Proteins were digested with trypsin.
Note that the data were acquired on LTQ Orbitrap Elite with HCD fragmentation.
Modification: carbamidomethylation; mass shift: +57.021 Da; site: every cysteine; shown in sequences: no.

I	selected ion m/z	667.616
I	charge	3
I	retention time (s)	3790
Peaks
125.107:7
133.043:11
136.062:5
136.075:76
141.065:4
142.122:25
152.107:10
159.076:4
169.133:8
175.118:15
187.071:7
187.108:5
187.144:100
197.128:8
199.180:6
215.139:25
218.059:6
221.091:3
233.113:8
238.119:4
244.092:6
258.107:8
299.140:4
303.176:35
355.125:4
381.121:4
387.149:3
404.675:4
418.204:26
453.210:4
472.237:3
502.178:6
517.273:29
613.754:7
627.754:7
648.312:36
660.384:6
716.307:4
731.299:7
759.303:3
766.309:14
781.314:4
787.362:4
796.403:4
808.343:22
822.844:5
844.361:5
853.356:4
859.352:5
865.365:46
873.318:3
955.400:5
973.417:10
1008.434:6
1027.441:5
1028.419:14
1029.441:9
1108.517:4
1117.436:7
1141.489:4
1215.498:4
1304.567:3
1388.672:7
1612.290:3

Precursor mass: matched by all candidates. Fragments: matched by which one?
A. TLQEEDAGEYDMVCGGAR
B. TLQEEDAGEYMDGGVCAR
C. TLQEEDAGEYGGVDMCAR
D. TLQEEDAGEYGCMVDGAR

It is D, TLQEEDAGEYGCMVDGAR. Matching the b and y ions to the spectrum gives 10 for A, 9 for B, 11 for C and 14 for D.

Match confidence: 99%
Ions assigned:
| m/z | ion |
|---|---|
| 175.118 | y1 |
| 303.176 | y3 |
| 418.204 | y4 |
| 517.273 | y5 |
| 648.312 | y6 |
| 808.343 | y7 |
| 404.675 | y7 2+ |
| 865.365 | y8 |
| 1028.419 | y9 |
| 215.139 | b2 |
| 472.237 | b4 |
| 716.307 | b6 |
| 844.361 | b8 |
| 973.417 | b9 |
| 197.128 | b2-H2O |
| 955.400 | b9-H2O |
| 187.144 | a2 |
| 159.076 | int(DA-CO) |
| 187.071 | int(DA) |
| 218.059 | int(GC) |
| 221.091 | int(YG) |
| 244.092 | int(DAG) |
| 258.107 | int(QE) |
| 381.121 | int(YGC) |
| 387.149 | int(QEE) |
| 502.178 | int(QEED) |
| 133.043 | immonium C(cam) |
| 136.075 | immonium Y |